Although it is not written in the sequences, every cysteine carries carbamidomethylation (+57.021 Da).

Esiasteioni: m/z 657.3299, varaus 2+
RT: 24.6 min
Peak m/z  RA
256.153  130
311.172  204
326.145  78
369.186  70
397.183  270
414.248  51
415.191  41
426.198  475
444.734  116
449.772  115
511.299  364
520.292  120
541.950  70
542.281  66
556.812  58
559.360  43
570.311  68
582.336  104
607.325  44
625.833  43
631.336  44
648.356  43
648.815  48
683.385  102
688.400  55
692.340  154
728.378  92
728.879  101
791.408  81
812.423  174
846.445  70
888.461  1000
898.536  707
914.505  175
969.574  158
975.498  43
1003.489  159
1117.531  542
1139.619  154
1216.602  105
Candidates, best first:
1) PVNDPVGDMLTR (0.99)
Modifications: none; Theoretical neutral mass: 1312.6445 Da; Cleavages seen: 7 of 11; From protein: Small ribosomal subunit protein uS8 (rpsH, Q1D761); Location: 2-13; Precursor neutral mass: 1312.645 Da
Labelled peaks:
311.172,b3
426.198,b4
444.734,y8^2
520.292,y4
648.815,prec-17^2
692.340,y6
791.408,y7
888.461,y8
1003.489,y9
1117.531,y10
1216.602,y11
Likely co-fragmented peptide: RGQGPETTIVHHAAPAPVAASVGVEYTAPAAPR/5 at m/z 656.55, with y4 414.248, y5 511.299, y6 582.336, y7 683.385, y8 846.445

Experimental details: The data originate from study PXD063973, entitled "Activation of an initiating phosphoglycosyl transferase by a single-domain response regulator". Sample source (organism): Myxococcus xanthus DK 1622. Sample details: strain: DK1622 background; material: cells. Proteolytic enzyme: trypsin. The fragmentation method was HCD, and the measurements were made on Orbitrap Exploris 480.